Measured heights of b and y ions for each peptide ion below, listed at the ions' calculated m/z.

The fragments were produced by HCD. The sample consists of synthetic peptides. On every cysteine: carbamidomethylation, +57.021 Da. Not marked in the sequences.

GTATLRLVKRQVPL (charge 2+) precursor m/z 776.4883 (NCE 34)
952.630; 17 (y8)
812.499; 17 (b8)
662.415; 33 (b12(2+))
612.880; 33 (b11(2+))
548.851; 50 (b10(2+))
229.155; 100 (y2)

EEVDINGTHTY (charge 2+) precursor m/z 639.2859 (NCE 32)
1148.522; 1 (y10)
1019.479; 36 (y9)
920.411; 75 (y8)
858.384; 2 (b8)
805.384; 40 (y7)
757.336; 2 (b7)
692.300; 91 (y6)
586.272; 1 (b5)
578.257; 41 (y5)
521.235; 11 (y4)
473.188; 9 (b4)
420.188; 61 (y3)
358.161; 7 (b3)
283.129; 10 (y2)
259.092; 100 (b2)
182.081; 7 (y1)

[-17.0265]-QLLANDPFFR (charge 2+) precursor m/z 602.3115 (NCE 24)
979.500; 3 (y8)
882.436; 2 (b8)
866.416; 54 (y7)
795.378; 90 (y6)
735.367; 3 (b7)
681.336; 59 (y5)
638.314; 19 (b6)
566.309; 89 (y4)
523.287; 11 (b5)
490.253; 30 (y8(2+))
469.256; 6 (y3)
433.711; 13 (y7(2+))
409.245; 40 (b4)
398.193; 3 (y6(2+))
338.207; 100 (b3)
322.187; 12 (y2)
225.123; 2 (b2)
175.119; 17 (y1)

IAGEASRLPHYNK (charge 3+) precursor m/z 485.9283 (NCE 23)
671.847; 79 (y12(2+))
658.331; 1 (y5)
636.328; 100 (y11(2+))
607.817; 4 (y10(2+))
543.296; 6 (y9(2+))
507.778; 1 (y8(2+))
185.128; 15 (b2)

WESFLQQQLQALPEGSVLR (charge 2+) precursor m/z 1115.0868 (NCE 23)
1566.860; 4 (y14)
1472.753; 24 (b12)
1438.801; 7 (y13)
1359.669; 9 (b11)
1310.743; 6 (y12)
1288.632; 7 (b10)
1182.684; 7 (y11)
1160.573; 7 (b9)
1069.600; 16 (y10)
1047.489; 5 (b8)
957.526; 7 (y17(2+))
941.541; 17 (y9)
919.431; 4 (b7)
870.504; 23 (y8)
791.372; 5 (b6)
757.420; 100 (y7)
663.314; 4 (b5)
550.230; 1 (b4)
531.325; 5 (y5)
387.271; 1 (y3)
288.203; 3 (y2)
175.119; 5 (y1)

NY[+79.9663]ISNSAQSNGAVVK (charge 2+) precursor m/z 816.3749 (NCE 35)
1274.670; 4 (y13)
1161.586; 22 (y12)
1074.554; 5 (y11)
960.511; 12 (y10)
873.479; 12 (y9)
802.442; 5 (y8)
674.383; 15 (y7)
558.196; 4 (b4)
473.308; 10 (y5)
471.164; 17 (b3)
358.080; 100 (b2)
345.250; 3 (y3)
246.181; 10 (y2)
147.113; 11 (y1)